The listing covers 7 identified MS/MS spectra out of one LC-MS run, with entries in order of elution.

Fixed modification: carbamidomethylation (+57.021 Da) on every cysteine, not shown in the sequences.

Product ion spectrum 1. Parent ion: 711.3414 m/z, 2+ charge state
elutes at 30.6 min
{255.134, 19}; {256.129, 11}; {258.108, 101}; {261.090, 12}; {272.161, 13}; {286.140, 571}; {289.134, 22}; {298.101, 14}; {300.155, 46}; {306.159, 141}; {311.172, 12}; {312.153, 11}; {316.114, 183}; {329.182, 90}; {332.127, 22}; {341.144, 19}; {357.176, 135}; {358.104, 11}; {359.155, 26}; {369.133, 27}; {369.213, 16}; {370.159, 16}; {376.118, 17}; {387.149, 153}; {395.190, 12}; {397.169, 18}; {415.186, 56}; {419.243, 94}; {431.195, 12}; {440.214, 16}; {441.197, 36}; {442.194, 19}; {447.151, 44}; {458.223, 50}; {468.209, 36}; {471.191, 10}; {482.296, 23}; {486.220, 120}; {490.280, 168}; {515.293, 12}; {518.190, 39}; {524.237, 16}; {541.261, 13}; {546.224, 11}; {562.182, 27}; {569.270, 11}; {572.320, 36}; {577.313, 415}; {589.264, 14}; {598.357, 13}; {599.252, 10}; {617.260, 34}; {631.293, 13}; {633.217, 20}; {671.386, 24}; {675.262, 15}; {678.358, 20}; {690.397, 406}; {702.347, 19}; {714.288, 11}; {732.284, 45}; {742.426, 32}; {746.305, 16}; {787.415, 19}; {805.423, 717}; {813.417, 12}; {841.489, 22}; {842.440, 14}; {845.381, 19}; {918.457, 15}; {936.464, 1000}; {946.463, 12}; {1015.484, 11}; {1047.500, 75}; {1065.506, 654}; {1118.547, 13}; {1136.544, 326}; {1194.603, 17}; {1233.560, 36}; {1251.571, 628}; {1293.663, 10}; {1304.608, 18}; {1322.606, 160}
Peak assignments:
306.16: y(2)+ +MR
419.24: y(3)+ +I
490.28: y(4)+ +A
577.31: y(5)+ +S
690.40: y(6)+ +L
805.42: y(7)+ +D
936.46: y(8)+ +M
1065.51: y(9)+ +E
1136.54: y(10)+ +A
1251.57: y(11)+ +D
1322.61: y(12)+ +A
286.14: b(3)+ +VAD
357.18: b(4)+ +A
486.22: b(5)+ +E
617.26: b(6)+ +M
732.28: b(7)+ +D
289.13: y(2)-NH3+
787.42: y(7)-H2O+
918.46: y(8)-H2O+
1047.50: y(9)-H2O+
1233.56: y(11)-H2O+
1304.61: y(12)-H2O+
468.21: b(5)-H2O+
599.25: b(6)-H2O+
329.18: a(4)+
458.22: a(5)+
589.26: a(6)+
258.11: internal ADA
261.09: internal EM
272.16: internal LSA
298.10: internal DAE-H2O
316.11: internal DAE
332.13: internal AEM
358.10: internal EMD-H2O
376.12: internal EMD
387.15: internal ADAE
447.15: internal DAEM
Putative peptide: VADAEMDLSAIMR
Confidence: confident, 99%

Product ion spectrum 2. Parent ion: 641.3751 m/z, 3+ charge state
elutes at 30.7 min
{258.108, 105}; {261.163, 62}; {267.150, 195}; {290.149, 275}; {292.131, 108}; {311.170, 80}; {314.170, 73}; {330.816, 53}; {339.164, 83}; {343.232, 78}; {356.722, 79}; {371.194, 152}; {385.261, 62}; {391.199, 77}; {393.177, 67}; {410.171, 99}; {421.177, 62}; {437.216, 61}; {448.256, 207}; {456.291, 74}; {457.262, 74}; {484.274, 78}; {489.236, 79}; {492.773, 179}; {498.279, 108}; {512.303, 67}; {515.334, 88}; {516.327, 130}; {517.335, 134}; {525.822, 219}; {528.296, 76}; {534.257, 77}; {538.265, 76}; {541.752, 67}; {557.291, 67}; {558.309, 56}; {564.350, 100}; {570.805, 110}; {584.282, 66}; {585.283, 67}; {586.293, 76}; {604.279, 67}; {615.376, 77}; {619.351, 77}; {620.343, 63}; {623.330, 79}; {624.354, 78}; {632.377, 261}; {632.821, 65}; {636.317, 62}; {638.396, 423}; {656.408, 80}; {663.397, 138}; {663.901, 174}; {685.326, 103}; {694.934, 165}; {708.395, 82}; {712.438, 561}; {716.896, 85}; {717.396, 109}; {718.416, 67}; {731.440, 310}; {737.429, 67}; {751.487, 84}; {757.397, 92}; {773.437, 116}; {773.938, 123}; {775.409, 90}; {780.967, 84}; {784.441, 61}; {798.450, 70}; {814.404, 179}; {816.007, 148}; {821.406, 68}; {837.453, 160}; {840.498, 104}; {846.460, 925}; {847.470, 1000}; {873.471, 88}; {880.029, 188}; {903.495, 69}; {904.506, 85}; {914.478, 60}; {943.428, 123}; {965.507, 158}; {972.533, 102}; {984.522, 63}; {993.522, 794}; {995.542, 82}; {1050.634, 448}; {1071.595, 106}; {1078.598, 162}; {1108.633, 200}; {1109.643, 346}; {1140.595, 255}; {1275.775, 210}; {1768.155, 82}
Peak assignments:
615.38: y(5)+
712.44: y(6)+ +P
356.72: y(6)++
840.50: y(7)+ +Q
1050.63: y(9)+ +PI
525.82: y(9)++
1275.78: y(11)+ +PK
638.40: y(11)++
694.93: y(12)++ +L
751.49: y(13)++ +L
816.01: y(14)++ +E
880.03: y(16)++ +GA
292.13: b(3)+ +YGA
421.18: b(4)+ +E
534.26: b(5)+ +L
393.18: a(4)+
258.11: internal GAE
314.17: internal AEL
371.19: internal GAEL
564.35: internal PKPIQ
Putative peptide: YGAELLPKPIQPVELVR
Confidence: confident, 99%
Apparently also in the isolation window: AAFFDVDGTLVK (2+, m/z 641.84): b(3)+ 290.15, y(5)+ 517.34, y(8)+ 846.46, y(10)+ 1140.60

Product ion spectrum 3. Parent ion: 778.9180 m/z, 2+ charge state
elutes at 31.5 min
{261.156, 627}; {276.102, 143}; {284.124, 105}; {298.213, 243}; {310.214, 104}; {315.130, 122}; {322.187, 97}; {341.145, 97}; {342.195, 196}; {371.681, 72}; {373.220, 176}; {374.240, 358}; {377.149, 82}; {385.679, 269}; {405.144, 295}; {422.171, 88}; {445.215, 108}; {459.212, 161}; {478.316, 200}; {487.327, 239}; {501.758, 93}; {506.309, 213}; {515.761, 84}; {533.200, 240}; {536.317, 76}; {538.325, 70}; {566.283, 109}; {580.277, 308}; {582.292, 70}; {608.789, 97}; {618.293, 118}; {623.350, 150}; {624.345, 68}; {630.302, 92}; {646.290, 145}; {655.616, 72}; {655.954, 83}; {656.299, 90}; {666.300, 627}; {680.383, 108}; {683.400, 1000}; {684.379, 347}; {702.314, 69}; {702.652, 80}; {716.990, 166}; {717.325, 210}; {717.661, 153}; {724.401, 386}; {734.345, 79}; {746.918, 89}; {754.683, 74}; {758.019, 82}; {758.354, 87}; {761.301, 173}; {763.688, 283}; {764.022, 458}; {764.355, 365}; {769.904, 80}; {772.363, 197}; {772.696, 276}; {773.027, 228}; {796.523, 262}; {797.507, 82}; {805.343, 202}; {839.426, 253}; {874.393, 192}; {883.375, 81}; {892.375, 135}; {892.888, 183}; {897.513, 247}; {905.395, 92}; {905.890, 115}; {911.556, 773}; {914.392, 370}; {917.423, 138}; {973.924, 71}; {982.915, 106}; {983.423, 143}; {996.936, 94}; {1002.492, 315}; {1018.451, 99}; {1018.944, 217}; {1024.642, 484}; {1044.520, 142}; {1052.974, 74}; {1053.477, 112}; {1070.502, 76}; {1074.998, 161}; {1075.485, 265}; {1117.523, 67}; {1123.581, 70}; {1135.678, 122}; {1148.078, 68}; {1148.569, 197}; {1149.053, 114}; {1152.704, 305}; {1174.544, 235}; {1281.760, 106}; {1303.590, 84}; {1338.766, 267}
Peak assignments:
261.16: y(3)+ +GGK
374.24: y(4)+ +I
487.33: y(5)+ +I
796.52: y(8)+ +IPV
911.56: y(9)+ +D
1024.64: y(10)+ +I
1152.70: y(11)+ +Q
1281.76: y(12)+ +E
1338.77: y(13)+ +G
276.10: b(3)+ +M(ox)AG
405.14: b(4)+ +E
533.20: b(5)+ +Q
646.29: b(6)+ +I
761.30: b(7)+ +D
874.39: b(8)+ +I
1070.50: b(10)+ +PV
1135.68: y(11)-NH3+
341.15: b(4)-CH4SO+
582.29: b(6)-CH4SO+
1053.48: b(10)-NH3+
377.15: a(4)+
618.29: a(6)+
746.92: precursor-CH4SO++
769.90: precursor-H2O++
310.21: internal IPV
315.13: internal GEQ
Putative peptide: M(ox)AGEQIDIPVIIGGK
Confidence: confident, 99%

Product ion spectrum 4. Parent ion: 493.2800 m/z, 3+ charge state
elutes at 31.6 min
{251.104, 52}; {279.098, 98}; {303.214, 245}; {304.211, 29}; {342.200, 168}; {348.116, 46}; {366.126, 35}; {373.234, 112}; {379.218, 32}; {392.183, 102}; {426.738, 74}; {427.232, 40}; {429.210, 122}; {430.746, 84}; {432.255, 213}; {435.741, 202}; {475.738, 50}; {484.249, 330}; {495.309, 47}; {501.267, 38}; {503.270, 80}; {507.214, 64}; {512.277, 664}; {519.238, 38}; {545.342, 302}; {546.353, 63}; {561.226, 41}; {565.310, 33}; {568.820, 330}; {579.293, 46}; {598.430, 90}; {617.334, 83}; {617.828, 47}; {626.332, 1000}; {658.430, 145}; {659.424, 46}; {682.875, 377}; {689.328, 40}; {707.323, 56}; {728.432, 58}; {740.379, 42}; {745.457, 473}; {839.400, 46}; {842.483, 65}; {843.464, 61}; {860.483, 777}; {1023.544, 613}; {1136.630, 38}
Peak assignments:
303.21: y(2)+ +KR
432.26: y(3)+ +E
545.34: y(4)+ +L
658.43: y(5)+ +L
745.46: y(6)+ +S
373.23: y(6)++
860.48: y(7)+ +D
430.75: y(7)++
1023.54: y(8)+ +Y
512.28: y(8)++
1136.63: y(9)+ +L
568.82: y(9)++
626.33: y(10)++ +D
682.88: y(11)++ +L
342.20: b(3)+ +LLD
728.43: y(6)-NH3+
842.48: y(7)-H2O+
843.46: y(7)-NH3+
503.27: y(8)-H2O++
617.33: y(10)-H2O++
251.10: internal YD-CO
279.10: internal YD
392.18: internal DLY
Putative peptide: LLDLYDSLLEKR
Confidence: confident, 99%

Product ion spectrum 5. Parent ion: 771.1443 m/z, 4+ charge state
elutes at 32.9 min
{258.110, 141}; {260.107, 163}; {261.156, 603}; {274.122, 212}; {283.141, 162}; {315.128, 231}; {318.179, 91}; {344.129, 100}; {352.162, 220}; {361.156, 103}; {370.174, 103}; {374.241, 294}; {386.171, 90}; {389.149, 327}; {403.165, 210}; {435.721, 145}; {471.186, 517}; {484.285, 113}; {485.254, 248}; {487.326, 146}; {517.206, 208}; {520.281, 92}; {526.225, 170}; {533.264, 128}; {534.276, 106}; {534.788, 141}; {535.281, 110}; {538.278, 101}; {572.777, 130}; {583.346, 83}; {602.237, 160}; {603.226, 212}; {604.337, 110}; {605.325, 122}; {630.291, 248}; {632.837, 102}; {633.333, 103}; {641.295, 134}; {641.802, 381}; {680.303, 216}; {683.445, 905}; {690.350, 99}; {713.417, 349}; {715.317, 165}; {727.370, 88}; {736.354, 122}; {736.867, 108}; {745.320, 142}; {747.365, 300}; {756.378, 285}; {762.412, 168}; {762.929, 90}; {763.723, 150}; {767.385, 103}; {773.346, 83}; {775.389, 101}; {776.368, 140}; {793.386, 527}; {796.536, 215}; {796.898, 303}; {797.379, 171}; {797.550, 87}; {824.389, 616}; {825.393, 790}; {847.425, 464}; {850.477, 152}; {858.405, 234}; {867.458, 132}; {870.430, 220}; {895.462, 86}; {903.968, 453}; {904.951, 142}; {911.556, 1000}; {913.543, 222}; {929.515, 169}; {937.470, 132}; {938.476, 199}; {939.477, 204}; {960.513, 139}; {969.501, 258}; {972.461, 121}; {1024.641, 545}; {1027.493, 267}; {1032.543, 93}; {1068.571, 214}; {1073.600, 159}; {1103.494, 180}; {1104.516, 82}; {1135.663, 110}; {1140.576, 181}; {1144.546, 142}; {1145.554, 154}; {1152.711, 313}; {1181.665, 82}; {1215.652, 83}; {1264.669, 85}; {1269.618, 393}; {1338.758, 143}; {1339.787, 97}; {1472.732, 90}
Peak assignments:
713.42: y(7)+
850.48: y(8)+ +H
1264.67: y(12)+
632.84: y(12)++
690.35: y(13)++ +D
747.37: y(14)++ +N
796.90: y(15)++ +V
847.43: y(16)++ +T
903.97: y(17)++ +I
960.51: y(18)++ +I
1032.54: y(20)++ +GS
763.72: y(22)+++ +PQ
283.14: b(3)+ +NPA
370.17: b(4)+ +S
680.30: b(6)+ +YF
793.39: b(7)+ +L
895.46: y(17)-NH3++
352.16: b(4)-H2O+
775.39: b(7)-H2O+
776.37: b(7)-NH3+
1144.55: b(11)-H2O+
1472.73: b(14)-NH3+
386.17: internal VNDG
633.33: y(12)++ M+1
1145.55: b(11)-H2O+ M+1
Putative peptide: NPASYFLPQGSIITVNDGDEIHPGEVIAK
Confidence: confident, 99%
Apparently also in the isolation window: MAGEQIDIPVIIGGK (2+, m/z 770.93): b(3)+ 260.11, y(3)+ 261.16, y(4)+ 374.24, b(4)+ 389.15, y(5)+ 487.33, b(5)+ 517.21, b(6)+ 630.29, y(7)+ 683.45, b(7)+ 745.32, y(8)+ 796.54, b(8)+ 858.41, y(9)+ 911.56, y(10)+ 1024.64, y(13)+ 1338.76

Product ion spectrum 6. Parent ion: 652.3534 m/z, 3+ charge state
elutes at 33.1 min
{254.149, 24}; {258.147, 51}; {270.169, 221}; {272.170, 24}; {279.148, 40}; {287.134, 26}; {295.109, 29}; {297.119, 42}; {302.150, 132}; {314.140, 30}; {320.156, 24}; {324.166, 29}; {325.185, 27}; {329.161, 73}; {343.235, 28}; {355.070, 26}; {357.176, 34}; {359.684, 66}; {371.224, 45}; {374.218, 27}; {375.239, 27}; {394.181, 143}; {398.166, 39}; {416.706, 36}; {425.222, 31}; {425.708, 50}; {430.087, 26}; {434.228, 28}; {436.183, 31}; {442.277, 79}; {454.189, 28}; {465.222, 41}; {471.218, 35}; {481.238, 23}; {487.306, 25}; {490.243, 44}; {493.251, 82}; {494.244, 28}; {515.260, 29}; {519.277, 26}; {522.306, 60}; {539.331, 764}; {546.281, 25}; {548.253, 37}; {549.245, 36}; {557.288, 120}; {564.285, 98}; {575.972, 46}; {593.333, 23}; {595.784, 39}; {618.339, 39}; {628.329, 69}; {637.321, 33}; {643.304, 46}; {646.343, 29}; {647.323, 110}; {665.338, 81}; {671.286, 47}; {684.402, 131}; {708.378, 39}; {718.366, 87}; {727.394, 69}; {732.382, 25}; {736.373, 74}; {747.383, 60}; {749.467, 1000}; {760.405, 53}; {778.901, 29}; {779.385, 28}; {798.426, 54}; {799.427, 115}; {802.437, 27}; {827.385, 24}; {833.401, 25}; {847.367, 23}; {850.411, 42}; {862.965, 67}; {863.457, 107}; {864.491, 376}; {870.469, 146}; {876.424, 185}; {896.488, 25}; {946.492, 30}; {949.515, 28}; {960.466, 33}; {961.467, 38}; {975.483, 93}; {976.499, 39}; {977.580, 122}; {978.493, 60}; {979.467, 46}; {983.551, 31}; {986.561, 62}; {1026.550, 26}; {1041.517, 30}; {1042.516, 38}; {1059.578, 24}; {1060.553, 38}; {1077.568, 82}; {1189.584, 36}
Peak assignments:
442.28: y(4)+
539.33: y(5)+ +P
270.17: y(5)++
749.47: y(7)+ +PI
375.24: y(7)++
864.49: y(8)+ +D
977.58: y(9)+ +L
394.18: b(3)+ +VM(ox)F
493.25: b(4)+ +V
564.29: b(5)+ +A
665.34: b(6)+ +T
736.37: b(7)+ +A
850.41: b(8)+ +N
522.31: y(5)-NH3+
546.28: b(5)-H2O+
647.32: b(6)-H2O+
718.37: b(7)-H2O+
833.40: b(8)-NH3+
960.47: b(9)-H2O+
708.38: a(7)+
646.34: precursor-H2O+++
287.13: internal TAN
295.11: internal M(ox)F
357.18: internal QLD
471.22: internal NQLD
961.47: b(9)-H2O+ M+1
Putative peptide: VM(ox)FVATANQLDPIPGPLR
Confidence: confident, 99%

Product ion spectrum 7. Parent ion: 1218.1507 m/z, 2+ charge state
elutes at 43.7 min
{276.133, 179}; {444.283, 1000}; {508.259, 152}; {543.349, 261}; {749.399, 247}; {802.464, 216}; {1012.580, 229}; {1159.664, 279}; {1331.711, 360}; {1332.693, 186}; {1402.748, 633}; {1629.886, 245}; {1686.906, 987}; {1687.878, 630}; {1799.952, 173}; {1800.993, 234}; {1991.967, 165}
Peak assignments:
444.28: y(4)+
543.35: y(5)+ +V
802.46: y(7)+ +CV
1012.58: y(9)+ +PI
1159.66: y(10)+ +F
1331.71: y(12)+ +GD
1402.75: y(13)+ +A
1629.89: y(16)+ +GGI
1686.91: y(17)+ +G
1799.95: y(18)+ +I
508.26: b(5)+
749.40: b(7)+ +QI
1991.97: b(20)+
Putative peptide: GVGFFQIGGGIAGDFPICVVPSIK
Confidence: fairly confident, 90%

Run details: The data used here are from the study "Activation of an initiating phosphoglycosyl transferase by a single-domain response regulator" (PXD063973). The analysed material came from Myxococcus xanthus DK 1622. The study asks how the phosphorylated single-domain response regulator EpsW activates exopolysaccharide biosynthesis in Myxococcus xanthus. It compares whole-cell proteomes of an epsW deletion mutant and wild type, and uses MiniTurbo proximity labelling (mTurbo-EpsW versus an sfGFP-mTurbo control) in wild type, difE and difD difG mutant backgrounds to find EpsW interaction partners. Cells grown exponentially in 1% CTT broth; whole-cell SLS lysis, trypsin digest and DIA, or biotin labelling, streptavidin pull-down and on-bead digest with DDA; nanoLC C18, Orbitrap Exploris 480, HCD. Sample details: strain: DK1622 background; material: cells. Proteins were cut into peptides with trypsin. The measurements used Orbitrap Exploris 480 as the mass spectrometer and HCD for fragmentation.